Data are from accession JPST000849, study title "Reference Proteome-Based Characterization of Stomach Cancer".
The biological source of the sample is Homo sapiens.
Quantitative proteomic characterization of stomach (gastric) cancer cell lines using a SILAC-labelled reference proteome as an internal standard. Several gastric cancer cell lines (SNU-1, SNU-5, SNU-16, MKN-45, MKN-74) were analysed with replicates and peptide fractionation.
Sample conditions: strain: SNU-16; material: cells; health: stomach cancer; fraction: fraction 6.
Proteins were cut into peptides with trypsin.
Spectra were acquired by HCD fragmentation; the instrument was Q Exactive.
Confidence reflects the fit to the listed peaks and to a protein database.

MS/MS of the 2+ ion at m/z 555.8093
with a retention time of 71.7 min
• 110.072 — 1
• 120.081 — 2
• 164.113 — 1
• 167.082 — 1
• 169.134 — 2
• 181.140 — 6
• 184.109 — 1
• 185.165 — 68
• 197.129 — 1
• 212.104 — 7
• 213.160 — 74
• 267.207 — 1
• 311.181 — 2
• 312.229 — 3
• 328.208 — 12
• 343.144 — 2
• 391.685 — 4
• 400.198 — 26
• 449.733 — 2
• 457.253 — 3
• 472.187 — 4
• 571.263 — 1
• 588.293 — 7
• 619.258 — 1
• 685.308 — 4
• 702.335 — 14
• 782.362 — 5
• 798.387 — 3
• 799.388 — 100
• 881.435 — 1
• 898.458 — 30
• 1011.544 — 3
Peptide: VIVPNMEFR[+6.0201], 99%
Chemical formula: C44[13C]6H81N13O13S
Theoretical neutral mass: 1109.5999 Da
Share of listed intensity explained: 98%
Backbone bonds with an ion: 8 of 8
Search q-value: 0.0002
Source protein: Exportin-2 (CSE1L, P55060)
Location: 347-355
Neutral mass: 1109.604 Da
Matched peaks:
• 110.072 — 1 "none"
• 120.081 — 2 "immonium F"
• 164.113 — 1 "y1-NH3"
• 167.082 — 1 "none"
• 169.134 — 2 "int VP-CO"
• 181.140 — 6 "y1"
• 184.109 — 1 "int PN-CO"
• 185.165 — 68 "a2"
• 197.129 — 1 "int VP"
• 212.104 — 7 "int PN"
• 213.160 — 74 "b2"
• 267.207 — 1 "none"
• 311.181 — 2 "y2-NH3"
• 312.229 — 3 "b3"
• 328.208 — 12 "y2"
• 343.144 — 2 "int PNM"
• 391.685 — 4 "y6-NH3²⁺"
• 400.198 — 26 "y6²⁺"
• 449.733 — 2 "y7²⁺"
• 457.253 — 3 "y3"
• 472.187 — 4 "int PNME"
• 571.263 — 1 "y4-NH3"
• 588.293 — 7 "y4"
• 619.258 — 1 "int PNMEF"
• 685.308 — 4 "y5-NH3"
• 702.335 — 14 "y5"
• 782.362 — 5 "y6-NH3"
• 798.387 — 3 "none"
• 799.388 — 100 "y6"
• 881.435 — 1 "y7-NH3"
• 898.458 — 30 "y7"
• 1011.544 — 3 "y8"